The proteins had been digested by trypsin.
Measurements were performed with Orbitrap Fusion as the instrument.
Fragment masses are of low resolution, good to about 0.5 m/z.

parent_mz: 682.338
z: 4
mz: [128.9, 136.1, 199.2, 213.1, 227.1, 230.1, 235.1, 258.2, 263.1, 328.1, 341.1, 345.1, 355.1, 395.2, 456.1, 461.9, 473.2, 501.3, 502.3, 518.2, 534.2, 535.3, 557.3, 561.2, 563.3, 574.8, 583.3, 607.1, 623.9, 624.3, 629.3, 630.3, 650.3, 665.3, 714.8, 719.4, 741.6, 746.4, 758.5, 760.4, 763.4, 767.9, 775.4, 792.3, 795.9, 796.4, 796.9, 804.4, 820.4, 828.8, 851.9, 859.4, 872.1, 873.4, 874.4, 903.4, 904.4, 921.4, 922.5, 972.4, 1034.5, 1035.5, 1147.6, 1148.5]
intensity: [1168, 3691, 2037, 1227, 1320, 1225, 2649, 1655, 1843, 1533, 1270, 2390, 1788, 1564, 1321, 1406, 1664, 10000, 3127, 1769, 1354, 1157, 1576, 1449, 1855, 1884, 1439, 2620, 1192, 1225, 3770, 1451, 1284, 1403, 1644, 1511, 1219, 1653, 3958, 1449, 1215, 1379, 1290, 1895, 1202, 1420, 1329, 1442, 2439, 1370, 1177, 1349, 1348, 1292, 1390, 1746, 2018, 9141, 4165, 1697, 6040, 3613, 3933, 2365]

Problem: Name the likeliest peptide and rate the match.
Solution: VYYHSLGTSQDNDVLIYEKPEQK
Reliability: firm, 99%

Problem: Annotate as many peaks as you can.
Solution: 136.1 Imm-Y; 235.1 a2; 263.1 b2; 501.3 y4; 502.3 y4 M+1; 563.3 b4; 623.9 y10^2; 629.3 y5; 630.3 y5 M+1; 650.3 b5; 758.5 y6; 763.4 b6; 792.3 a7; 795.9 y13^2; 820.4 b7; 904.4 y7-17 or b8-17; 921.4 y7 or b8; 1034.5 y8; 1035.5 y8 M+1; 1147.6 y9; 1148.5 y9 M+1

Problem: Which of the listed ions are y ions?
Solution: y4, y5, y6, y8, y9, y10 and y13.

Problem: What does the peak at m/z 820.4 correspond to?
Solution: The ion at m/z 820.4 is b7, corresponding to the first 7 residues (VYYHSLG), charge 1+.

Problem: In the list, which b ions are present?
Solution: b2, b4, b5, b6 and b7.

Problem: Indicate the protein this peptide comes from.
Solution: prolyl oligopeptidase (Tery_3157, Q10ZN9), residues 210 to 232.